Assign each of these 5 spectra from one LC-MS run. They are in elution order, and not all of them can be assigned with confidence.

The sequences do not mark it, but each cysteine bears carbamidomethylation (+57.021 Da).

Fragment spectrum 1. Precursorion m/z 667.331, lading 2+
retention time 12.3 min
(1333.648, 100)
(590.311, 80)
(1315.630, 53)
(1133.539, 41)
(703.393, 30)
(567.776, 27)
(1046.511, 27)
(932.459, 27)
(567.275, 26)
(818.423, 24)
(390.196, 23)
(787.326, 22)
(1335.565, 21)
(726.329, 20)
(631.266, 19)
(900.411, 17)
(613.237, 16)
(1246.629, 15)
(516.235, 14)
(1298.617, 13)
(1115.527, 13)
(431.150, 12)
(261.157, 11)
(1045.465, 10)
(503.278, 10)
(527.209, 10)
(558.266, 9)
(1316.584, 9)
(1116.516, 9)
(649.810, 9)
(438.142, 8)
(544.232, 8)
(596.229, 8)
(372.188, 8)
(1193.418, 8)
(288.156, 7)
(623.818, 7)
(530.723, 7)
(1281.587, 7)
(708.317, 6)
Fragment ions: y2 261.157, b3 288.156, y3-H2O 372.188, y3 390.196, internal SNND 431.150, y4 503.278, b5 516.235, y10-H2O^2 558.266, y10^2 567.275, y10^2 iso1 567.776, y5 590.311, y11^2 623.818, b6 631.266, y6 703.393, b7-H2O 726.329, y7 818.423, y8 932.459, y9 1046.511, y10-H2O 1115.527, y10-NH3 1116.516, y10 1133.539, y11 1246.629, precursor 1333.648
Potential peptides:
1) SLSNNDISLENK (confidence 0.99)
Modifications: none; Elemental formula: C54H92N16O23; Calculated monoisotopic mass: 1332.6521 Da

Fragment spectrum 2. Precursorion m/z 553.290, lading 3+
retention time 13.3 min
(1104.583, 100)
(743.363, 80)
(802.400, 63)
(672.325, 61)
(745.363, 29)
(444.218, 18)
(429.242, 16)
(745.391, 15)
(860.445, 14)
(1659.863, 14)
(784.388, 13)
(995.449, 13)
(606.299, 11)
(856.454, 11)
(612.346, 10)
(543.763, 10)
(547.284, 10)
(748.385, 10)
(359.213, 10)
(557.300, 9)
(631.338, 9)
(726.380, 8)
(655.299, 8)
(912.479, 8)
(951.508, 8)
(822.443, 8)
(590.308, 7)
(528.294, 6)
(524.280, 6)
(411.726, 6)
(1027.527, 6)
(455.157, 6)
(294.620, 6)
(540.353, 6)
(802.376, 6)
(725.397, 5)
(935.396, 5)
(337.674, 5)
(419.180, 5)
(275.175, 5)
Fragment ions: y5 429.242, b4 444.218, precursor-H2O^3 547.284, b5 557.300, b12-H2O^2 606.299, y7 631.338, b6-NH3 655.299, b6 672.325, b7 743.363, y9-H2O 784.388, y9 802.400, b8 856.454
Potential peptides:
1) RTDALDALGNTTAAT[Dehydrated]GK (confidence 0.45)
2) RTDALDALGNT[Dehydrated]TAATGK (confidence 0.20)
3) RTDALDALGNTT[Dehydrated]AATGK (confidence 0.20)

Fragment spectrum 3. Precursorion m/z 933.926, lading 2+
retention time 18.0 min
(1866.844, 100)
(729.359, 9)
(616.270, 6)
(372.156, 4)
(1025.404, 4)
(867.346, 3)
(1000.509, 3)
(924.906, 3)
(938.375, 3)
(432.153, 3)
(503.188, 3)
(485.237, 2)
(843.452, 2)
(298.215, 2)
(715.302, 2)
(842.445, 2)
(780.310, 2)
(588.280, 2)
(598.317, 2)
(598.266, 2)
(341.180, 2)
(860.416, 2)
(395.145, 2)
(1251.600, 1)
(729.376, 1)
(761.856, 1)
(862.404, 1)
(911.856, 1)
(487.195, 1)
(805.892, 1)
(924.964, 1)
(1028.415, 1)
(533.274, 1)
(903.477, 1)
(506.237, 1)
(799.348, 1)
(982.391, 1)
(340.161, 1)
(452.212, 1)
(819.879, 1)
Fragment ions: b4 432.153, b5 503.188, a6 588.280, b6-H2O 598.266, b6 616.270, b7 729.359, y7 780.310, b8 842.445, y8 867.346, precursor-H2O^2 924.906, y9 938.375, b10 1000.509, y10 1025.404, y12 1251.600, precursor 1866.844
Potential peptides:
1) MN[Deamidated]GQAIIISASGMCEAGR (confidence 0.80)

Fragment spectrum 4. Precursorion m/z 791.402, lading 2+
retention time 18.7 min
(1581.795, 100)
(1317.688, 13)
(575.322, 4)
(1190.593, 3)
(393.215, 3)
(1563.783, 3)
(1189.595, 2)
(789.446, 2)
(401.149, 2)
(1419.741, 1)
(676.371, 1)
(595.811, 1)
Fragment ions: b3 393.215, y5 575.322, y6 676.371, y7 789.446, y11 1189.595, y12 1317.688, precursor 1581.795
Potential peptides:
1) YTKPGMDITPTVMK (confidence 0.90)
Modifications: none; Elemental formula: C70H116N16O21S2; Calculated monoisotopic mass: 1580.7942 Da

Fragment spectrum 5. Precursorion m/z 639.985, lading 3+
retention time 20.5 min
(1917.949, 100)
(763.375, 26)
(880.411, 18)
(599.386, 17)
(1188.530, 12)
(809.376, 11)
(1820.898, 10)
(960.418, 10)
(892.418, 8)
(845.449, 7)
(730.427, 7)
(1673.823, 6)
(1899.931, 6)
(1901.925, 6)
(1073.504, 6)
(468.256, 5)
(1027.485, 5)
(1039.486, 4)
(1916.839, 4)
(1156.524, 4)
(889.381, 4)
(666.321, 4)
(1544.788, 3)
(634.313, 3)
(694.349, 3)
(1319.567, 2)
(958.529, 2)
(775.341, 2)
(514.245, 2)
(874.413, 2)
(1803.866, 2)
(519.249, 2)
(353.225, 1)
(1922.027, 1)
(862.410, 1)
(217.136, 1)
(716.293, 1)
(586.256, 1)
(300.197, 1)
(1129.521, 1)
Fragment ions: y5^2 300.197, b10-NH3^2 586.256, y5 599.386, precursor-NH3^3 634.313, y6 730.427, b6 775.341, y7 845.449, b7 889.381, y8 958.529, b8 960.418, b9 1073.504, b10 1188.530, b11 1319.567, y13 1544.788, y14 1673.823, y15-NH3 1803.866, y15 1820.898, precursor 1917.949
Potential peptides:
1) PFETYHNALDMPLTLR (confidence 0.99)
Modifications: none; Elemental formula: C87H132N22O25S; Calculated monoisotopic mass: 1916.9455 Da

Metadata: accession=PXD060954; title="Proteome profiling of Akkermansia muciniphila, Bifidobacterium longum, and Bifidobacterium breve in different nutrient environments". Species of origin: Akkermansia muciniphila ATCC BAA-835. The study asks how glycans shape growth and protein expression of Akkermansia muciniphila, Bifidobacterium breve and Bifidobacterium longum in monoculture and pairwise co-culture. Cultures were grown anaerobically for 24 h in BHI base medium alone or with glucose + N-acetylglucosamine, mucin or arabinoxylan, with three biological replicates each, and analysed by label-free proteomics. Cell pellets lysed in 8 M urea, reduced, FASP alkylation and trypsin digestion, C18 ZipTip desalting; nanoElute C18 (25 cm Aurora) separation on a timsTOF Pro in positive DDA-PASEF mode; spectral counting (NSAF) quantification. Recorded for this sample: strain: ATCC BAA-835; treatment: monoculture; medium: BHI base medium; material: cell pellet; time: 24 h. Protease for the digest: trypsin. The peptides were measured on timsTOF Pro.